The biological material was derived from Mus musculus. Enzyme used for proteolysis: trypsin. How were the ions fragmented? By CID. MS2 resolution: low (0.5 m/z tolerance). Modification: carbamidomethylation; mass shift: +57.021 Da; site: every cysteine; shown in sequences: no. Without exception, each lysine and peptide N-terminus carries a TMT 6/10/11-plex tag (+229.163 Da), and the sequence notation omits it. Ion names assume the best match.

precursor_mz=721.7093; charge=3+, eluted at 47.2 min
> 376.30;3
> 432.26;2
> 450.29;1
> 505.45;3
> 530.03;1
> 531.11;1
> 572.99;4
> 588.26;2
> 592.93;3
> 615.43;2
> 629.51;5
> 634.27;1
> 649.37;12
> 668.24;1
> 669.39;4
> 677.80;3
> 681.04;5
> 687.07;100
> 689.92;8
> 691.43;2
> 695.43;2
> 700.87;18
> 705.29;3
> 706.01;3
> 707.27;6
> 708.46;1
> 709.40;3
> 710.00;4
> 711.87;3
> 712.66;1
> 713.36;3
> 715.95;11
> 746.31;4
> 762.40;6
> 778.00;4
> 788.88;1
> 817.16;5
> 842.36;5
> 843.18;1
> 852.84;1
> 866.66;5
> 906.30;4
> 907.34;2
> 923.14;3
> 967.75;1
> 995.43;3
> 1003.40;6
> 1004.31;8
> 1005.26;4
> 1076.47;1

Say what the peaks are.
y8 at 746.31 | b11(2+) at 572.99 | b12(2+) at 629.51 | b13(2+) at 709.40 | b16(2+) at 817.16 | b17(2+) at 866.66 | b18(2+) at 923.14 | parent-18(3+) at 715.95

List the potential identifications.
GGRPAGSSTSGLCGTGVLGSR (0.99)

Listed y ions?
y8.